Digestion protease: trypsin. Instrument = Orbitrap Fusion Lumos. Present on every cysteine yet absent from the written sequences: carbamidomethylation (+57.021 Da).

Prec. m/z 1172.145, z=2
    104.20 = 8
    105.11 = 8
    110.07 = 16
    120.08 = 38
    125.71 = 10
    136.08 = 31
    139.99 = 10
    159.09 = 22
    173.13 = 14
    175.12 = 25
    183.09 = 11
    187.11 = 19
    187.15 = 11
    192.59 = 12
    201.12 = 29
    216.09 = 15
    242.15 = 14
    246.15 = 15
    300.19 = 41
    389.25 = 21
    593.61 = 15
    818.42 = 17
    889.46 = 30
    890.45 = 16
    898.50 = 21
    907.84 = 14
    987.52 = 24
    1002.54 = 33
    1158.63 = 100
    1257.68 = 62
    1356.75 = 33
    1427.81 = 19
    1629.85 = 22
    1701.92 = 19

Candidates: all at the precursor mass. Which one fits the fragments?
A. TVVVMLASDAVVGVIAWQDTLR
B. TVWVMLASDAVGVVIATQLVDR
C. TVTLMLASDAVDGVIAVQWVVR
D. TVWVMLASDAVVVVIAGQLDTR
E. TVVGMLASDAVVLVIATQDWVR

Option: A; peptide: TVVVMLASDAVVGVIAWQDTLR.

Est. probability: 99%
Assigned peaks: [(175.12, "y1"), (389.25, "y3"), (818.42, "y6"), (889.46, "y7"), (1002.54, "y8"), (1158.63, "y10"), (1257.68, "y11"), (1356.75, "y12"), (1427.81, "y13"), (1629.85, "y15"), (201.12, "b2"), (300.19, "b3"), (987.52, "b10"), (898.50, "y17-H2O^2"), (173.13, "a2"), (159.09, "Imm-W")]